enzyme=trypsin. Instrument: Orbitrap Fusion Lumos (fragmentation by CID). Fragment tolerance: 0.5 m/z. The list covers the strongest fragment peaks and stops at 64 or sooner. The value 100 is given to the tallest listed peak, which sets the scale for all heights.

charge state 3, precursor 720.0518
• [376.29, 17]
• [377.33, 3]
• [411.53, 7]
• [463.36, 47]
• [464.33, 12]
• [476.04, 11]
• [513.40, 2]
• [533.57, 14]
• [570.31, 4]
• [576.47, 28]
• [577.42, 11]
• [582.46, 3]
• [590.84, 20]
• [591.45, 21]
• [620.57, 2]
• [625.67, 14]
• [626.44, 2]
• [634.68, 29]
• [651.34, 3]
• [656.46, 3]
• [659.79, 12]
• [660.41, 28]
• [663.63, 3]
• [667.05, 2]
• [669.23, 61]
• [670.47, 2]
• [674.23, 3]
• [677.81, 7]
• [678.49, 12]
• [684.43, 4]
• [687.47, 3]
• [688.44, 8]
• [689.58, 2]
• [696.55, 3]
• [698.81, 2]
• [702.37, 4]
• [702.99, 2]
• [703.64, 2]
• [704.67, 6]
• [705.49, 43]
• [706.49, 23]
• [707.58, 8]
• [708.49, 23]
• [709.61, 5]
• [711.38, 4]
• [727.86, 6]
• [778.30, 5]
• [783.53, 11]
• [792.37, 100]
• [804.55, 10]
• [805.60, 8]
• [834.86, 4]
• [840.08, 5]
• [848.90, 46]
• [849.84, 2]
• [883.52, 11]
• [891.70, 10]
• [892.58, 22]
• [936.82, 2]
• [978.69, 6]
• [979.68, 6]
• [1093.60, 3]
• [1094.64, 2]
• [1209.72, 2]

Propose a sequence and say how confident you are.
* [TMT6plex]-AVLGHNEDDSSVEISK[TMT6plex]: 0.99

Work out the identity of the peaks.
792.37 (b13^2) | 669.23 (y10^2) | 463.36 (y2) | 848.90 (b14^2) | 705.49 (y4) | 634.68 (b10^2) | 576.47 (y3) | 660.41 (y10-H2O^2) | 706.49 (y4+i) | 590.84 (b9^2) | 376.29 (y1) | 533.57 (b8^2) | 464.33 (y2+i) | 476.04 (b7^2) | 577.42 (y3+i) | 804.55 (y5) | 891.70 (y6) | 688.44 (y4-NH3) | 677.81 (b11^2) | 978.69 (y7) | 570.31 (b4) | 377.33 (y1+i) | 687.47 (y4-H2O) | 1093.60 (y8) | 513.40 (b3) | 1094.64 (y8+i) | 689.58 (y4-NH3+i)